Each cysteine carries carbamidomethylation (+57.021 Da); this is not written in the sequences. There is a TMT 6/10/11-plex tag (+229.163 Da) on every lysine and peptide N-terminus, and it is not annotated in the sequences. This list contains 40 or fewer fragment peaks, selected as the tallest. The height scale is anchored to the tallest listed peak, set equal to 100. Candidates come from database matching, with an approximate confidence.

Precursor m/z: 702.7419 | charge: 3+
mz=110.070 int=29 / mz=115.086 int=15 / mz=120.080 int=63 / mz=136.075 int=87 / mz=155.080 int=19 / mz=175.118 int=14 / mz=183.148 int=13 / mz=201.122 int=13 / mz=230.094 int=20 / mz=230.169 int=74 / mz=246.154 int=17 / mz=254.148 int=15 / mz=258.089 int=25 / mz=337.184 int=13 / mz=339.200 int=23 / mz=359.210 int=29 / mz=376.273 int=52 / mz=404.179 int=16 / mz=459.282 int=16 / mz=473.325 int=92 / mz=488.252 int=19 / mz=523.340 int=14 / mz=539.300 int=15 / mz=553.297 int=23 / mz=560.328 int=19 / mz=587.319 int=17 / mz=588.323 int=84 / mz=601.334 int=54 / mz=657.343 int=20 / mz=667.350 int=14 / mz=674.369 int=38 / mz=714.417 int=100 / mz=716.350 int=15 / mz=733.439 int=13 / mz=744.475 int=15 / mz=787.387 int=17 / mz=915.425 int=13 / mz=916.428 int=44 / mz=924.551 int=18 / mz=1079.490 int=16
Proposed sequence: EELIPLQFYGTLPK (0.99)
Elemental formula: C95[13C]8H162N18[15N]2O26
Theoretical neutral mass: 2105.2178 Da
Precursor mass error: -6.6 ppm
Backbone bonds with an ion: 8 of 13
Observed mass: 2105.204 Da
Annotation:
y1 376.273
y2 473.325
y5 744.475
b1 359.210
b2 488.252
b3 601.334
b4 714.417
b6 924.551
PLQ internal 339.200
immonium F 120.080
immonium Y 136.075
cleaved tag 230.169

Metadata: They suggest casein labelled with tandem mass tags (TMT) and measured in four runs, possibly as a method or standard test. Digested with trypsin. Fragmented using HCD.